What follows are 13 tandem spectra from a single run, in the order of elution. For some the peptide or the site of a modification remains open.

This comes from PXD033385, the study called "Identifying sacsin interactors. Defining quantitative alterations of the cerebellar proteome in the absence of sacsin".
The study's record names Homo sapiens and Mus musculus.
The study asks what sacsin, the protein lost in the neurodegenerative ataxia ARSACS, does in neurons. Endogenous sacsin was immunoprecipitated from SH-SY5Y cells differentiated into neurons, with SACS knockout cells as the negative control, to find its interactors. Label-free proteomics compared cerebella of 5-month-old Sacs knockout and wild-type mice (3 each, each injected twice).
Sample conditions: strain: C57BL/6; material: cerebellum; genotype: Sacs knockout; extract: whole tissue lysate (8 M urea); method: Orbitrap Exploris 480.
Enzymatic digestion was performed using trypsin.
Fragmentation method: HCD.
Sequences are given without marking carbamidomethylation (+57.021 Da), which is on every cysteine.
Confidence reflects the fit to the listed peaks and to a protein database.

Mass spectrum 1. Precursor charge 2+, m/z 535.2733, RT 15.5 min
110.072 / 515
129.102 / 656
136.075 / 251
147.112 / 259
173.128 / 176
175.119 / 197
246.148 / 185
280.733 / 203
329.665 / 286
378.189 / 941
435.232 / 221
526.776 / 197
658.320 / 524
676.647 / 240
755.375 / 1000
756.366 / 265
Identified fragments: {"y1+": 175.119, "y7+": 658.320, "y7++": 329.665, "y8+": 755.375, "y8++": 378.189}
Suggested sequence: KADPNASPGGR, 65%
Neutral mass: 1068.532 Da

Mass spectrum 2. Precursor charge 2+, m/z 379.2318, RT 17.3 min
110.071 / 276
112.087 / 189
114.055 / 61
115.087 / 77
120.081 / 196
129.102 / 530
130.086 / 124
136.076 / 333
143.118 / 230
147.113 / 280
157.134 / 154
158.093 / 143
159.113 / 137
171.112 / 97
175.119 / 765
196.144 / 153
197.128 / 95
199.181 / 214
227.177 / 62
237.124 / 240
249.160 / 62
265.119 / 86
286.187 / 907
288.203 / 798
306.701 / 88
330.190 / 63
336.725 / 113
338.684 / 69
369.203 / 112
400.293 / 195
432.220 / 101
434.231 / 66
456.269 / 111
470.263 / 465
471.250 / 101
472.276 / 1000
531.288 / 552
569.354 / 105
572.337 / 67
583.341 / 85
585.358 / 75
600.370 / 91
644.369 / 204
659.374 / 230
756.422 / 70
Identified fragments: no ion series assigned
Suggested sequence: no peptide assigned
Neutral mass: 756.449 Da

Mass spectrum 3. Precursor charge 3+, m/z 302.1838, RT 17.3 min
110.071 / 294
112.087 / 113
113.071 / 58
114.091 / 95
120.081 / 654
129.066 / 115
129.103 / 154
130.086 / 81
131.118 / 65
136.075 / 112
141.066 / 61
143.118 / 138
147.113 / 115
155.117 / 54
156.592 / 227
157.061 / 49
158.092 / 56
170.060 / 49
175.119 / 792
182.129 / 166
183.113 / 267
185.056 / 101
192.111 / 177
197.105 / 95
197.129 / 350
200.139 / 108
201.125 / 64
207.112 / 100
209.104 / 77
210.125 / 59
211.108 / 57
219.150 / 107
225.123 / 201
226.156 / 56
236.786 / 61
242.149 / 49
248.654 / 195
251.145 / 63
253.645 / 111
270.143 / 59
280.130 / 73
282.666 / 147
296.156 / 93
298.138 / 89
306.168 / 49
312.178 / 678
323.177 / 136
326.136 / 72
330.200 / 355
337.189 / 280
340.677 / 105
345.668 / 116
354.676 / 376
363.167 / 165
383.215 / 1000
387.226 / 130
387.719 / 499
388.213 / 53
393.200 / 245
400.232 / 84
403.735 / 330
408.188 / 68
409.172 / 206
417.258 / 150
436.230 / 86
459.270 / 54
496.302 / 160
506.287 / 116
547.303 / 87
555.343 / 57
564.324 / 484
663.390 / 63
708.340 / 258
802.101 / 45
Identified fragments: {"y1+": 147.113, "y3+": 417.258, "y4+": 564.324, "y4++": 282.666, "y5+": 663.390, "b2+": 242.149, "y1-H2O+": 129.103, "y1-NH3+": 130.086, "y3-NH3+": 400.232, "y4-NH3+": 547.303, "y6-NH3++": 387.719, "b2-NH3+": 225.123, "R-NH3 immonium": 112.087, "F immonium": 120.081}
Suggested sequence: IQVFNRK, 70%
Neutral mass: 903.530 Da

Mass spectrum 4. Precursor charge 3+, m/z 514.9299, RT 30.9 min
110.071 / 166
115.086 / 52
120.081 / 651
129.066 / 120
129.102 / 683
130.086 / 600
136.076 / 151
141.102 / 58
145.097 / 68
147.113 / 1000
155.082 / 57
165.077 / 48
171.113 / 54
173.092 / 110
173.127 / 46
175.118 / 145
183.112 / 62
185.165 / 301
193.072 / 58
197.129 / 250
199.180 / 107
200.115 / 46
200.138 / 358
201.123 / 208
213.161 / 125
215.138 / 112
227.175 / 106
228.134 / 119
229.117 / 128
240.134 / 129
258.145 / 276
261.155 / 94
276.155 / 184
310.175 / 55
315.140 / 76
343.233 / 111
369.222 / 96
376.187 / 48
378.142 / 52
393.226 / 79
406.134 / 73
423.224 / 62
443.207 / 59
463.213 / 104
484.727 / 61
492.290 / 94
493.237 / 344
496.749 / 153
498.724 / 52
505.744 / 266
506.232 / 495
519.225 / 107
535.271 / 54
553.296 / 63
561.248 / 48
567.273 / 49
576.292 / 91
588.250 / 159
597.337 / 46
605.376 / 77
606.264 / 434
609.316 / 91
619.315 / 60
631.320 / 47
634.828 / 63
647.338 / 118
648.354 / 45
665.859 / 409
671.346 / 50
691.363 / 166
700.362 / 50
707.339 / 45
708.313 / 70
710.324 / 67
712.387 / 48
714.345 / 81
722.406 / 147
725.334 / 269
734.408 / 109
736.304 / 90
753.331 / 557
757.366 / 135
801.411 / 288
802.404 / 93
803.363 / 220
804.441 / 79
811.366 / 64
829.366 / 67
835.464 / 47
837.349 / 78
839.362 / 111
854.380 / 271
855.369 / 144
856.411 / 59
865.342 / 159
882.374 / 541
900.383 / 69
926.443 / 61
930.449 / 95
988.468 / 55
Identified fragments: no ion series assigned
Suggested sequence: unidentified
Neutral mass: 1541.768 Da

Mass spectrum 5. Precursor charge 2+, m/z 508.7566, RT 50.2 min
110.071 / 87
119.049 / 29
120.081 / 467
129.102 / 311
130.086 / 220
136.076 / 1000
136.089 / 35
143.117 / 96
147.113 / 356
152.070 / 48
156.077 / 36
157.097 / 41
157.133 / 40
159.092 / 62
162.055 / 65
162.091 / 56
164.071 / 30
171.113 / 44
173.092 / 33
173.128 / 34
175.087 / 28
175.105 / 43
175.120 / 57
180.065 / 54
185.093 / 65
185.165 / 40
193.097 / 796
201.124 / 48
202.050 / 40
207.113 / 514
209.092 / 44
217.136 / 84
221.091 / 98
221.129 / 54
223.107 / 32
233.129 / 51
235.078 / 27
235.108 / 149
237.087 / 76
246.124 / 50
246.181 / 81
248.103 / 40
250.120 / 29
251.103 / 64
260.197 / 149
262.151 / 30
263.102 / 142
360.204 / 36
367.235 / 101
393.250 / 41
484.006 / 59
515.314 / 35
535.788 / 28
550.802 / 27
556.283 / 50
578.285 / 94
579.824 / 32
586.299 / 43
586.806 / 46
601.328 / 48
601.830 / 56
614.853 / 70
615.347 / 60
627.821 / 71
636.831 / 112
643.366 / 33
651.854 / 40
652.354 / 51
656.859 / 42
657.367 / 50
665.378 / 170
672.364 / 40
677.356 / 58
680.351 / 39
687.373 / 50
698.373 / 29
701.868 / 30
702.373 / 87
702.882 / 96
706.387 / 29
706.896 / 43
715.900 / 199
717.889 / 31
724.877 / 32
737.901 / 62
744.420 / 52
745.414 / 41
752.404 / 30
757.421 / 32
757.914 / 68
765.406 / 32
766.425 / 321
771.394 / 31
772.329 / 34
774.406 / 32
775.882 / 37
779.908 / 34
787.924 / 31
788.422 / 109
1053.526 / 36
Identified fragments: no ion series assigned
Suggested sequence: unassigned
Neutral mass: 1015.499 Da

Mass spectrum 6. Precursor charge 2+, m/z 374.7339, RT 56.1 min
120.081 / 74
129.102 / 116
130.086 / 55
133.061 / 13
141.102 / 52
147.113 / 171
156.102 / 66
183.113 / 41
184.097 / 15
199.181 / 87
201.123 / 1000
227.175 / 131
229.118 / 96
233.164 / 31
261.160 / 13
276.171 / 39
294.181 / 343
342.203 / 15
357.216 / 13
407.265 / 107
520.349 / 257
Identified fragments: no ion series assigned
Suggested sequence: no peptide assigned
Neutral mass: 747.453 Da

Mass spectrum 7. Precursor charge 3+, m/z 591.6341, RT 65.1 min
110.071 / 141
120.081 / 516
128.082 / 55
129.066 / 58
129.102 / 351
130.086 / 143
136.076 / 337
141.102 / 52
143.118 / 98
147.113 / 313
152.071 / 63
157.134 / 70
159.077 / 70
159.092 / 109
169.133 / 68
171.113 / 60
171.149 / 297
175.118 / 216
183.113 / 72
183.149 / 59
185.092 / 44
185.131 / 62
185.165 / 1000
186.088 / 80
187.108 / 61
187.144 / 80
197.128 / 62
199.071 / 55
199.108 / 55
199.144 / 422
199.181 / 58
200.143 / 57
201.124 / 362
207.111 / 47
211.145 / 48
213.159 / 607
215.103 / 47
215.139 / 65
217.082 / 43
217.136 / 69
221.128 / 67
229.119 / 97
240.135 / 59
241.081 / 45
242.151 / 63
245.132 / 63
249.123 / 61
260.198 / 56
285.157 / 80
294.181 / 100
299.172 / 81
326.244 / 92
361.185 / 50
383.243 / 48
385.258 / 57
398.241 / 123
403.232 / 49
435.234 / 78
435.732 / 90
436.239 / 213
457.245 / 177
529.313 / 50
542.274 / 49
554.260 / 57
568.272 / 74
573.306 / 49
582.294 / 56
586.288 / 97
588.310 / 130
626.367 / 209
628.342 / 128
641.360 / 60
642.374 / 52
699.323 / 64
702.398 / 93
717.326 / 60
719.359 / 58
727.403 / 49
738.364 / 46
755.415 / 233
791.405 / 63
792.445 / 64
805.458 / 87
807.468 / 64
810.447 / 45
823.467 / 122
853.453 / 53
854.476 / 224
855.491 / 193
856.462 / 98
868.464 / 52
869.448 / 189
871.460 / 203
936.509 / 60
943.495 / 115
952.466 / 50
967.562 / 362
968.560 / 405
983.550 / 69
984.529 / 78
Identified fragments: {"y1+": 147.113, "y4+": 529.313, "y5+": 626.367, "y6+": 727.403, "y7+": 856.462, "y8+": 943.495, "b5+": 586.288, "b6+": 717.326, "y1-H2O+": 129.102, "y1-NH3+": 130.086, "b2-NH3+": 241.081, "b5-H2O+": 568.272, "b6-H2O+": 699.323, "W immonium": 159.092}
Suggested sequence: QELSQMLSETPPVWK, 90%
PTMs: none
Share of listed intensity explained: 14%
Protein: Calcium uptake protein 3, mitochondrial (Micu3, Q9CTY5)
Residues: 182-196
Neutral mass: 1771.880 Da

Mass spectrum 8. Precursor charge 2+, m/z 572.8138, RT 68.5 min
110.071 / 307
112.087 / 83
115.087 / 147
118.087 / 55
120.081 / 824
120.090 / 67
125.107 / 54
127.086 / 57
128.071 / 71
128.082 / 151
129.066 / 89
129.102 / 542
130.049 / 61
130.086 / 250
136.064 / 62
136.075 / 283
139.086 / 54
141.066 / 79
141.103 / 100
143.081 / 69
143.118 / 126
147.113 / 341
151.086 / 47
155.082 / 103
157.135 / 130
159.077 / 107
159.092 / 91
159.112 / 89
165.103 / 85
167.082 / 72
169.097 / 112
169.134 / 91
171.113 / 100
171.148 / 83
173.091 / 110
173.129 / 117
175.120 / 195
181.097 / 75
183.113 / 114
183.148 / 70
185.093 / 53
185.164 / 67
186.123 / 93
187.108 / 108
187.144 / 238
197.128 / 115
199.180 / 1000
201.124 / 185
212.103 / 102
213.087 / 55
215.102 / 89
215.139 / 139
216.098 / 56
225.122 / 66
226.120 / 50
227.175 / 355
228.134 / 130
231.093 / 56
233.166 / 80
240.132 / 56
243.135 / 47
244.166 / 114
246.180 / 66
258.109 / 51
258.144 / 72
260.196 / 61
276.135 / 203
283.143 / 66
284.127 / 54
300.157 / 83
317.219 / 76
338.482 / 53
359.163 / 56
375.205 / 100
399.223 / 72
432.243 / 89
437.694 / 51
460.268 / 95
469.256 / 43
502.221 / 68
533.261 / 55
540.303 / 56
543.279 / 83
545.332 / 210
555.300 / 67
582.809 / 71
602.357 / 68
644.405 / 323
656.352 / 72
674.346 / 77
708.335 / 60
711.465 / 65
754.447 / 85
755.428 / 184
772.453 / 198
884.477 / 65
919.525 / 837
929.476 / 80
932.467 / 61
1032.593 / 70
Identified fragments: no ion series assigned
Suggested sequence: unassigned
Neutral mass: 1143.613 Da
Some peaks fit a peptide that may have been co-isolated: LIFQVLDAVK (2+, m/z 573.35): y1+ 147.113, b2+ 227.175, y2+ 246.180, y3+ 317.219, y4+ 432.243, y5+ 545.332, y7+ 772.453, y8+ 919.525

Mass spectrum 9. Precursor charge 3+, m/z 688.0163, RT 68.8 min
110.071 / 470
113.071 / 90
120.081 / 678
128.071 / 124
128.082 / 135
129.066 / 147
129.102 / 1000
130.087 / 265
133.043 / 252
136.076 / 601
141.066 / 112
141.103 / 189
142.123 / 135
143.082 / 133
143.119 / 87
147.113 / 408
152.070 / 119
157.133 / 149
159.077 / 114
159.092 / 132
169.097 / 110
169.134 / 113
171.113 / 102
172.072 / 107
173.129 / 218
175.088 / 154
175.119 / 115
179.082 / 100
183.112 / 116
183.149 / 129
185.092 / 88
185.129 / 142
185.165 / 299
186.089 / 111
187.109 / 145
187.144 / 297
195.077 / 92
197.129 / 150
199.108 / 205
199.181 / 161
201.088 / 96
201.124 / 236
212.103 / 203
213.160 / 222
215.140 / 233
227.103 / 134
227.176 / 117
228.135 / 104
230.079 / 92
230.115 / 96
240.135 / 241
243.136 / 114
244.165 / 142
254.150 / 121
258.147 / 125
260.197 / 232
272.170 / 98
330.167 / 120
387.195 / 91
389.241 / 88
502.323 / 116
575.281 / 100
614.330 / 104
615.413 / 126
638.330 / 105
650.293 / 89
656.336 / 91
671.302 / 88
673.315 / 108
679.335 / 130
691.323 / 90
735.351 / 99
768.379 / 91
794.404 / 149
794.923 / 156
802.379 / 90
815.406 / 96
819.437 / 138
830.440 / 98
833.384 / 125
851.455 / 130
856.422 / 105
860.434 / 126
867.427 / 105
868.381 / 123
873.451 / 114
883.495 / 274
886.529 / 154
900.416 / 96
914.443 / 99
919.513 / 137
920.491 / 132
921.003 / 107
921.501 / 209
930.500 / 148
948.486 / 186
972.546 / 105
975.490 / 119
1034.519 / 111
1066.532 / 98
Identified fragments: no ion series assigned
Suggested sequence: no confident match
Neutral mass: 2061.027 Da

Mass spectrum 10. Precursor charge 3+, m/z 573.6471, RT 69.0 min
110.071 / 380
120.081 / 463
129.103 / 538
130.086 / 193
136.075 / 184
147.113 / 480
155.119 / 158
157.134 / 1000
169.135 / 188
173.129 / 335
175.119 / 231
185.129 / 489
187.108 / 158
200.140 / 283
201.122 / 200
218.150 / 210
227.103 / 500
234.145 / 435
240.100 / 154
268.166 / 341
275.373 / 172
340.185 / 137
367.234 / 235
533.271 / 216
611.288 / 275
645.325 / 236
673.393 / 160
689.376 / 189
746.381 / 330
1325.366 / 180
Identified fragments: no ion series assigned
Suggested sequence: no reliable match
Neutral mass: 1717.919 Da

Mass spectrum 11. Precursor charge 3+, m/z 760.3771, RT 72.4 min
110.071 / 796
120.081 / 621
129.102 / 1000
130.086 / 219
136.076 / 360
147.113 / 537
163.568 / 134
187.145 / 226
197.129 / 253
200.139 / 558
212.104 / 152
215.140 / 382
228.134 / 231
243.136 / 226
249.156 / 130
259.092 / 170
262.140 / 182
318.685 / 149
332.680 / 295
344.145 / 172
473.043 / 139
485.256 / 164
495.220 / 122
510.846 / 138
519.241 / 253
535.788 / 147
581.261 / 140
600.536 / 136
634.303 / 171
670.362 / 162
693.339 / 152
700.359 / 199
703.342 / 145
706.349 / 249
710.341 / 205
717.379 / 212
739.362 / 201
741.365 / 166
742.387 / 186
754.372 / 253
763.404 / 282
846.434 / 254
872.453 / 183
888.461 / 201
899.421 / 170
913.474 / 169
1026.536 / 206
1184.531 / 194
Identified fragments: no ion series assigned
Suggested sequence: no peptide assigned
Neutral mass: 2278.109 Da

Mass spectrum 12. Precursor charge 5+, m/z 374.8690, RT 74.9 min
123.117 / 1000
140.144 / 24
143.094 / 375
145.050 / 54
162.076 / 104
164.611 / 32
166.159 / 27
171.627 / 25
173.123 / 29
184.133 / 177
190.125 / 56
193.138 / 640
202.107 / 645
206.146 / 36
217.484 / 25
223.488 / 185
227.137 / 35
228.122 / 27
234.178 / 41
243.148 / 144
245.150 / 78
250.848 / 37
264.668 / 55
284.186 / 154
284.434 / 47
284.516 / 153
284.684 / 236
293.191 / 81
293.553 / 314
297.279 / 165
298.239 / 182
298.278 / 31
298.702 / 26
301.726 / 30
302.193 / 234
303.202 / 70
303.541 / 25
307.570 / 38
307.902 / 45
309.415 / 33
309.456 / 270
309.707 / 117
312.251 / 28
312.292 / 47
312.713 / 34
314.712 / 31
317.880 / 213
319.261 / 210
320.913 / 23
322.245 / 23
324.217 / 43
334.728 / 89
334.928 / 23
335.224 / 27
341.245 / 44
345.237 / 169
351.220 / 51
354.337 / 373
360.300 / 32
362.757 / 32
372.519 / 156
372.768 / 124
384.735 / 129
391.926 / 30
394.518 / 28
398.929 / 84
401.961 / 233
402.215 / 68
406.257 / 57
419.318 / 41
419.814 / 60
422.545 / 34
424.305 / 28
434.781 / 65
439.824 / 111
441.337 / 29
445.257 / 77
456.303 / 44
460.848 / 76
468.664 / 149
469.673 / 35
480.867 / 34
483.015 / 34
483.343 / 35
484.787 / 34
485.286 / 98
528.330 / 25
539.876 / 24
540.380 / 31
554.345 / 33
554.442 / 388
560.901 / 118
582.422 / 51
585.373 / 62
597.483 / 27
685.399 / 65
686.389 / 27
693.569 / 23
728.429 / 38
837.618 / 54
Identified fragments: no ion series assigned
Suggested sequence: unknown
Neutral mass: 1869.309 Da

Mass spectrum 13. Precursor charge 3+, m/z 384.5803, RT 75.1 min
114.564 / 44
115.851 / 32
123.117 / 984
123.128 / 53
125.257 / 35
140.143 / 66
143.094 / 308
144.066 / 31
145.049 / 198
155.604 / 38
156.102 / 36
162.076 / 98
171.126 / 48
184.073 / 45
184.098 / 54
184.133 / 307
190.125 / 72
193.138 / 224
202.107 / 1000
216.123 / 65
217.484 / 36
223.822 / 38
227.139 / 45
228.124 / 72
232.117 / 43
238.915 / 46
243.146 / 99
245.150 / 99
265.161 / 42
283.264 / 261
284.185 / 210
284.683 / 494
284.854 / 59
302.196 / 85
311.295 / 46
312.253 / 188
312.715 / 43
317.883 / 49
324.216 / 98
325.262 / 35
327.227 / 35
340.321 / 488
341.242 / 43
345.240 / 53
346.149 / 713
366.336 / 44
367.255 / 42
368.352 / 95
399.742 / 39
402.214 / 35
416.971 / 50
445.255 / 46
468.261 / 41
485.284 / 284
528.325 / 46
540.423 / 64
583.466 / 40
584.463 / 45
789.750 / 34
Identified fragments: no ion series assigned
Suggested sequence: unassigned
Neutral mass: 1150.719 Da